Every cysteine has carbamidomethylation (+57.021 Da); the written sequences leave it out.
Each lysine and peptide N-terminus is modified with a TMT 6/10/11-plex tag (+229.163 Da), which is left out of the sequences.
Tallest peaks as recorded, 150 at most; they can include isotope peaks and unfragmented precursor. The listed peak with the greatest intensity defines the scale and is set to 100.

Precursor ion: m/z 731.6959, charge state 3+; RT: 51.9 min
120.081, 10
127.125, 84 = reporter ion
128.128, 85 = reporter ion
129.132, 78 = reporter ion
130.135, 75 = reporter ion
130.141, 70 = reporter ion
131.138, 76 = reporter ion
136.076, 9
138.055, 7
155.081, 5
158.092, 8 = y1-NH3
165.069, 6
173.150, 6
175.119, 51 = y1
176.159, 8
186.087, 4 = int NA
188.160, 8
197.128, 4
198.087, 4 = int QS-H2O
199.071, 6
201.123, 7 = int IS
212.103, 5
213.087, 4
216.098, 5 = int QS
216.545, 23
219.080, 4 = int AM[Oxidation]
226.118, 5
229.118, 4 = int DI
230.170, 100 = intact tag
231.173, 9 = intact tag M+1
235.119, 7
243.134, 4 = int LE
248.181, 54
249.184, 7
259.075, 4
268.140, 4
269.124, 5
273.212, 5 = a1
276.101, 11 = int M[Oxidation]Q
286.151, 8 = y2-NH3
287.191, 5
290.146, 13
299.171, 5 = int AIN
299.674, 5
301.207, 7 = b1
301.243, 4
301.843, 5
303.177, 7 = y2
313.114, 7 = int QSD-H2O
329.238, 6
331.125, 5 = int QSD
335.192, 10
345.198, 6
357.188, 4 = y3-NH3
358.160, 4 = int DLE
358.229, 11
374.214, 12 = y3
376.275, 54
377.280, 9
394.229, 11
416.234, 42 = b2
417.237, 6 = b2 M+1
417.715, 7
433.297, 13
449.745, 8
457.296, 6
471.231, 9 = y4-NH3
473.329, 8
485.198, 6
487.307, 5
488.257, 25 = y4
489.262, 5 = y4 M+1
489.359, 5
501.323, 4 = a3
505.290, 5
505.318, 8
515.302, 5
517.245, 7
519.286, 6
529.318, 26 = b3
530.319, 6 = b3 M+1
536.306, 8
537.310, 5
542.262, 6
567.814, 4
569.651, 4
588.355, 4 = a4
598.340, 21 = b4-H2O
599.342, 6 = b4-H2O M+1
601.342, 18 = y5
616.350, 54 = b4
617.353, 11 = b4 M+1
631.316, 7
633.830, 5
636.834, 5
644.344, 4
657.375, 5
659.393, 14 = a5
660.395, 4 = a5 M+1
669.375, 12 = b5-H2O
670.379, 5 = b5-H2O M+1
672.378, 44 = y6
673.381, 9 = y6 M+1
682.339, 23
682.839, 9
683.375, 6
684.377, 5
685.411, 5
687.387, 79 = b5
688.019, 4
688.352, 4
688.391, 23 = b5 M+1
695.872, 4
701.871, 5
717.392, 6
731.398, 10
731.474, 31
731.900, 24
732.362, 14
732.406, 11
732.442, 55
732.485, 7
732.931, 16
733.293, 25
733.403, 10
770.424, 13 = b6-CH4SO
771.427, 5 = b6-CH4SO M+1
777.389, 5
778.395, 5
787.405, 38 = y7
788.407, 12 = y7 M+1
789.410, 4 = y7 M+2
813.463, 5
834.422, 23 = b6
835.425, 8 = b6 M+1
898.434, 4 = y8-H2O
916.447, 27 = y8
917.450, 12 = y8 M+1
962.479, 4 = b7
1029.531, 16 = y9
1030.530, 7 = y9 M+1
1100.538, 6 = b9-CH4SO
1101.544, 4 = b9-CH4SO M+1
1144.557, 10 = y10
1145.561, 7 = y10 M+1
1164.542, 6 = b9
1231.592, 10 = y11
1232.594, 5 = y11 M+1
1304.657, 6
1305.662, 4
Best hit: ADISAM[Oxidation]QSDLEDAINAQR 0.99
Modifications: oxidation on M6
Formula: C86[13C]4H150N25[15N]O35S
Theoretical neutral mass: 2192.0582 Da
Precursor mass error: +3.5 ppm
Matched intensity: 65%
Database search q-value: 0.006
From protein: Paramyosin (A0A286QYA2)
Position in protein: 655-672
Observed mass: 2192.066 Da
Specificity: one end was not made by the enzyme
Residues whose order the peaks leave open: none

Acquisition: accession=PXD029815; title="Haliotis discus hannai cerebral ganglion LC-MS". Material from Haliotis discus hannai was analysed. Conditions of this sample: run type: fraction series; material: cerebral ganglion; time of day: 00:00 (group D) and 12:00 (group L) mixed in TMT set. Proteins were subjected to digestion with trypsin. Acquisition details: instrument LTQ FT, fragmentation HCD.